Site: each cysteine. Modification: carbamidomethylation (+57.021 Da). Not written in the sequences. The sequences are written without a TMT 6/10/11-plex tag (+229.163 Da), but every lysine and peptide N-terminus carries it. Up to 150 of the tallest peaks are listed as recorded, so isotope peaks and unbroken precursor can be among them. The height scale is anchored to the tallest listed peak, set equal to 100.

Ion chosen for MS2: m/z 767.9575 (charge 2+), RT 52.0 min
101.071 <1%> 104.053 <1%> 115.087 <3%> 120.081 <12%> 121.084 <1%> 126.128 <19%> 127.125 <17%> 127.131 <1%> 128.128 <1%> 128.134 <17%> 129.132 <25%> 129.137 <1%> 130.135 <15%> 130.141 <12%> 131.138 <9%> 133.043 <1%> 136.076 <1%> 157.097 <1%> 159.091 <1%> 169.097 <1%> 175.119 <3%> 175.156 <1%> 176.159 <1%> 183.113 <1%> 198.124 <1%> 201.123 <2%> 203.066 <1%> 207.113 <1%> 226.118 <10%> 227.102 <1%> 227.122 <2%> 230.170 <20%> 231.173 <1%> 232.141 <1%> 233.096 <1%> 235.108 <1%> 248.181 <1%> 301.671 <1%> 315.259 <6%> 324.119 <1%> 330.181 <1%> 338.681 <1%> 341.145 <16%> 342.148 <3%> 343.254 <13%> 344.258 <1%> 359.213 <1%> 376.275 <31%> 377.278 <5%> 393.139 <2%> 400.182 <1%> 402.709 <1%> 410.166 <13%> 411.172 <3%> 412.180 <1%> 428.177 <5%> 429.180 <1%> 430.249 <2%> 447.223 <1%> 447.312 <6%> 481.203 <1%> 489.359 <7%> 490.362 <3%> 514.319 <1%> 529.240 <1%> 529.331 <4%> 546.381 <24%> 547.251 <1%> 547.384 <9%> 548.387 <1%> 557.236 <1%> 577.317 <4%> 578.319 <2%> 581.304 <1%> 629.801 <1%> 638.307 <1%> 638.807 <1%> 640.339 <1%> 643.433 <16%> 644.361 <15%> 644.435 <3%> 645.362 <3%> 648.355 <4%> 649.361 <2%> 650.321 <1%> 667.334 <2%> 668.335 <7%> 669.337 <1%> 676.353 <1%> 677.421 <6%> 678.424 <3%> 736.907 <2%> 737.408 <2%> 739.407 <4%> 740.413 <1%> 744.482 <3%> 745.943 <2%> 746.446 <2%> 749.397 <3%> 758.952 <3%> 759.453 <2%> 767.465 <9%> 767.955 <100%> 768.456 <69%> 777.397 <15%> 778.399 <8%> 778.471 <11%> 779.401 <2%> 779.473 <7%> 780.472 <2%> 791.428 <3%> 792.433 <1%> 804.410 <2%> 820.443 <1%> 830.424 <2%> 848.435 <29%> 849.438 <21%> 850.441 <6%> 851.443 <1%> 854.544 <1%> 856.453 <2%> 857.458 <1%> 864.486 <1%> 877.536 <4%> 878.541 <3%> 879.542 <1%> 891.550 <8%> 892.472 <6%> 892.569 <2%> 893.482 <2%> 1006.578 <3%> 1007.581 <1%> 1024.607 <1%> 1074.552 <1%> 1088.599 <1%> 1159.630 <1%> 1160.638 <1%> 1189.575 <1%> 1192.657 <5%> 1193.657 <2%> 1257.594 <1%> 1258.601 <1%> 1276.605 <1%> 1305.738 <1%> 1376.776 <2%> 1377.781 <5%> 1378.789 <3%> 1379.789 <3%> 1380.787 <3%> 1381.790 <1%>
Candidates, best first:
#1 LWDFTPVAK (almost certain, 99%)
Formula: C69[13C]8H117N13[15N]2O17; Intensity explained: 61%; Bonds covered: 8 of 8; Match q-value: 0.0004; Protein match: V-type ATP synthase alpha chain (atpA, A0ABX6NM12); Organism: Oceanidesulfovibrio marinus; Order not fixed by the main ion series: none
Annotation:
mz,ion
376.275,y1
447.312,y2
546.381,y3
643.433,y4
744.482,y5
891.550,y6
1006.578,y7
1192.657,y8
343.254,b1
529.331,b2
644.361,b3
791.428,b4
892.472,b5
1088.599,b7
1159.630,b8
315.259,a1
864.486,a5
758.952,parent-H2O++
767.955,parent++
120.081,immonium F
159.091,immonium W
230.170,tag ion
126.128,reporter ion
127.125,reporter ion
127.131,reporter ion
128.128,reporter ion
128.134,reporter ion
129.132,reporter ion
129.137,reporter ion
130.135,reporter ion
130.141,reporter ion
131.138,reporter ion
121.084,immonium F M+1
231.173,tag ion M+1
344.258,b1 M+1
377.278,y1 M+1
547.384,y3 M+1
548.387,y3 M+2
644.435,y4 M+1
645.362,b3 M+1
759.453,parent-H2O++ M+1
768.456,parent++ M+1
792.433,b4 M+1
893.482,b5 M+1
1007.581,y7 M+1
1160.638,b8 M+1
1193.657,y8 M+1

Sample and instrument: The origin of the sample is Oceanidesulfovibrio marinus. Conditions of this sample: run type: fraction series; strain: CS1; material: cells. Proteins were digested with trypsin. Spectra were acquired by HCD fragmentation; the instrument was Q Exactive Plus.